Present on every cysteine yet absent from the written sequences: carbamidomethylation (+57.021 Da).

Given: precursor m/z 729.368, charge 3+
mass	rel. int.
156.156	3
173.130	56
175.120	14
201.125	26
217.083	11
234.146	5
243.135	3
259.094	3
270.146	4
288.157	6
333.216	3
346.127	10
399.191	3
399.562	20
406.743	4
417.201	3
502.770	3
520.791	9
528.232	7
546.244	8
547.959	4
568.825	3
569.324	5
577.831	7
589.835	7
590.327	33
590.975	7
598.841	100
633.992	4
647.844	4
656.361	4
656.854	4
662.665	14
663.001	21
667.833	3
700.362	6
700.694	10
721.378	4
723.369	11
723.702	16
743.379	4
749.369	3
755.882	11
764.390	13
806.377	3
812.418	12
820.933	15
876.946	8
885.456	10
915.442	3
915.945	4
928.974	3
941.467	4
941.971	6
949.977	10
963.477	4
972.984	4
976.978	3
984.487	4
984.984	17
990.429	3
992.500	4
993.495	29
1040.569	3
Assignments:
| m/z | ion |
|---|---|
| 598.841 | y10++ |
| 173.130 | a2 |
| 590.327 | y10-NH3++ |
| 993.495 | y17++ |
| 201.125 | b2 |
| 663.001 | y17+++ 13C |
| 984.984 | y17-NH3++ |
| 723.702 | precursor-NH3+++ |
| 820.933 | y14++ |
| 662.665 | y17+++ |
| 175.120 | y1 |
| 764.390 | y13++ |
| 812.418 | y14-NH3++ |
| 723.369 | precursor-H2O+++ |
| 217.083 | int SE |
| 755.882 | y13-NH3++ |
| 346.127 | int SEE |
| 885.456 | y15++ |
| 949.977 | y16++ |
| 700.694 | y18+++ 13C |
| 546.244 | b5 |
| 876.946 | y15-NH3++ |
| 589.835 | y10-H2O++ |
| 528.232 | b5-H2O |
| 288.157 | b3 |
| 700.362 | y18+++ |
| 941.971 | y16-NH3++ 13C |
| 941.467 | y16-NH3++ |
| 656.361 | y11++ |
| 406.743 | y7++ |
| 647.844 | y11-NH3++ |
| 270.146 | b3-H2O |
| 984.487 | y17-H2O++ |
| 259.094 | int EE |
| 399.191 | b4-H2O |
| 417.201 | b4 |
| 243.135 | int EI |
| 990.429 | b9 |
Rank 1: SLSEEISEDPMRPRPSSLR 99%
Modified residues: none
Cleavages seen: 10 of 18
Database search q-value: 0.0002
Protein's organism: Trichoplusia ni
Measured neutral mass: 2185.082 Da

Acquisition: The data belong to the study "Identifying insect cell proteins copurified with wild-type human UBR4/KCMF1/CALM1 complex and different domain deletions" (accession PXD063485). Source organism: Trichoplusia ni. Human UBR4/KCMF1/CALM1 E4 ubiquitin ligase complexes (wild type and deletions of the KCMF1 ZZ-DZB domain, the UBR4 BS2 domain or the UBR4 UBL domain) were purified from insect cells. LC-MS identified insect proteins that copurify with the complexes, looking for proteins lost on domain deletion. Digests with three proteases were used to map the native N-termini of the copurified proteins. Each run is a combined search result covering several complex variants. Recorded for this sample: strain: High Five cells; material: purified recombinant human UBR4/KCMF1/CALM1 complex with copurified insect proteins; extract: HisTrap affinity and size-exclusion purification. Digestion of the proteins employed trypsin. The peptide ions were fragmented by HCD; the mass spectrometer was Orbitrap Exploris 480.